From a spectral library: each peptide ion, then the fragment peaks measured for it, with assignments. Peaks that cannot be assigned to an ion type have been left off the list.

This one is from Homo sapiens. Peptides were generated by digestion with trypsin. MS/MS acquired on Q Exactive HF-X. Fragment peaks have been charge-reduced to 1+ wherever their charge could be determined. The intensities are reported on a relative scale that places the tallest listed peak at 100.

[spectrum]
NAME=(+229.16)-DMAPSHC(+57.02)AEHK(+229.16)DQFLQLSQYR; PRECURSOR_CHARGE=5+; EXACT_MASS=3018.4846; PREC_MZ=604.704
#mass	rel. int.	Annotation
101.071	34	Q immonium
110.071	57	H immonium
120.081	31	F immonium
158.093	9	y1-17
175.119	37	y1
230.171	55	whole tag
321.156	9	y2-17
338.184	11	y2
345.198	16	b1
466.242	9	y3
476.238	25	b2
547.276	46	b3
553.274	48	y4
666.358	44	y5
731.361	19	b5
777.391	19	y6-17
794.418	35	y6
840.425	22	a6
868.421	11	b6
907.501	9	y7
1000.456	10	a7
1028.452	13	b7
1228.530	24	b9
1637.902	10	y11-17
1722.850	17	b11
1837.876	97	b12
1937.939	32	a13
1947.923	12	b13-18
1965.935	100	b13
2085.009	51	a14
2113.002	31	b14
Match confidence: almost certain

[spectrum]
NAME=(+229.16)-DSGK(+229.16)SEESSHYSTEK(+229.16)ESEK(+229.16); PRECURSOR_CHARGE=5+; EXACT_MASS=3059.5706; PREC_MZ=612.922
#mass	rel. int.	Annotation
102.055	6	E immonium
110.072	100	H immonium
136.076	23	Y immonium
230.171	56	whole tag
345.198	5	b1
376.277	11	y1
592.352	10	y3
609.521	6	parent-17(5+)
721.395	5	y4
846.510	9	b4
933.544	6	b5
1062.586	18	b6
1078.654	11	y5
1163.635	11	a7
1191.630	27	b7
1207.698	10	y6
1250.667	10	a8
1260.652	12	b8-18
1278.661	40	b8
1308.746	25	y7
1337.698	44	a9
1347.685	50	b9-18
1365.694	88	b9
1377.766	5	y8-18
1395.777	97	y8
1474.757	36	a10
1484.742	14	b10-18
1502.753	26	b10
1558.841	72	y9
1695.900	10	y10
Match confidence: almost certain

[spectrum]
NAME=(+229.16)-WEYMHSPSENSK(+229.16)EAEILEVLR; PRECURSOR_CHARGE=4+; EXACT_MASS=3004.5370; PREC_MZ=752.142
#mass	rel. int.	Annotation
104.053	8	M immonium
110.072	100	H immonium
136.076	24	Y immonium
157.098	6	int SP-28
175.119	21	y1
185.093	5	int SP
225.099	8	int HS
230.171	35	whole tag
271.177	4	y2-17
387.272	9	y3
416.251	7	b1
545.294	37	b2
629.398	6	y5
680.361	10	a3
708.358	63	b3
742.485	7	y6
811.403	12	a4
839.399	69	b4
942.565	7	y8
948.463	12	a5
976.457	18	b5
1035.495	8	a6
1045.479	4	b6-18
1063.489	15	b6
1071.611	6	y9
1428.867	4	y10
1515.902	6	y11
1629.943	10	y12
1758.987	8	y13
1846.018	18	y14
1926.057	8	y15-17
1943.071	67	y15
2012.087	4	y16-18
2030.104	21	y16
2149.154	5	y17-18
2246.065	6	b15-18
Match confidence: almost certain

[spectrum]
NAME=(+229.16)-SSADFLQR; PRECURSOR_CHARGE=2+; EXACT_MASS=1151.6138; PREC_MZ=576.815
#mass	rel. int.	Annotation
101.071	11	Q immonium
112.087	9	R-17 immonium
120.081	28	F immonium
158.093	12	y1-17
175.119	66	y1
230.171	100	whole tag
286.152	14	y2-17
289.208	5	a1
303.178	4	y2
317.203	9	b1
404.235	6	b2
416.263	4	y3
475.273	6	b3
563.331	45	y4
590.300	86	b4
709.373	6	a5
737.369	34	b5
822.457	4	a6
836.427	4	y7
850.453	8	b6
1152.624	44	parent
Match confidence: almost certain